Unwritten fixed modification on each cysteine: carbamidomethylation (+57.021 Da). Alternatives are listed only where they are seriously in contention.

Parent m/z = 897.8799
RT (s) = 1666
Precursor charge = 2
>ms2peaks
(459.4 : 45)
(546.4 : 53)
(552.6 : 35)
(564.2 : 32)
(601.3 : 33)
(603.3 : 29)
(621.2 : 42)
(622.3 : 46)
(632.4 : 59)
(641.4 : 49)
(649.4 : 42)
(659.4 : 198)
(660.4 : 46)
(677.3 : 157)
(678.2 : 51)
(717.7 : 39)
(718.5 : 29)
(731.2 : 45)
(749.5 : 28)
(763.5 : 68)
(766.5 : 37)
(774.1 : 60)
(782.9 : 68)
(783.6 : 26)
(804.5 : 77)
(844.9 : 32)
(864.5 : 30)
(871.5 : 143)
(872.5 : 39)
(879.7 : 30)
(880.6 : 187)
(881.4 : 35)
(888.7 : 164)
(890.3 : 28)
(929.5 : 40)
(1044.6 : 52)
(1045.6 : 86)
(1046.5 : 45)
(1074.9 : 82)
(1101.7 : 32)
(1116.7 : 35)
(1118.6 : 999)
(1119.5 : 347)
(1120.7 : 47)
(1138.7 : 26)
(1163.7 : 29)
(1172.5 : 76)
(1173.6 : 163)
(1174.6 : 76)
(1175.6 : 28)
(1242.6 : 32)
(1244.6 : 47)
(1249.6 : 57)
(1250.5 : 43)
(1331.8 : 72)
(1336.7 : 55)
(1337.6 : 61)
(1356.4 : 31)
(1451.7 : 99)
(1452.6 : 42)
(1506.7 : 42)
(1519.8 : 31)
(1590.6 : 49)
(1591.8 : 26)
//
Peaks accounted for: 459.4: b4+, 546.4: b5+, 632.4: y5+, 649.4: a6+, 659.4: b6-H2O+, 660.4: b6-H2O+ isotope, 677.3: b6+, 678.2: b6+ isotope, 763.5: y6+, 888.7: prec-H2O++, 1118.6: y9+, 1119.5: y9+ isotope, 1163.7: b10+, 1249.6: y10+, 1250.5: y10+ isotope, 1336.7: y11+, 1451.7: y12+, 1452.6: y12+ isotope, 1506.7: b13+
Peptide: TEIDSMPEEMDEVNR
Estimated confidence: 99%
Lower-ranked matches: none in contention
Mods: none
Elemental formula: C71H115N19O31S2
Matched intensity: 53%
Bonds covered: 7 of 14
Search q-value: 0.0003
Protein: Chaperone protein ClpB (clpB, A0ABT5UIP6)
Position in protein: 408-422
Protein's organism: Eubacterium limosum
Measured neutral mass: 1793.745 Da

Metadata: The sample was sourced from Eubacterium limosum. Cells lysed (RIPA, urea/thiourea), TCA precipitated, reduced, alkylated, trypsin digested; online 2D LC (high-pH C18 in 8 fractions, then low-pH C18) on Orbitrap Fusion, data-dependent MS/MS. The sample: strain: ATCC 8486; genome: CP019962.1; material: cells; treatment: gamma-butyrobetaine as growth substrate; dose: 50 mM; medium: defined anaerobic low salt medium. Digestion enzyme: trypsin. Source instrument: Orbitrap Fusion. The fragment scans are low resolution (about ±0.5 m/z).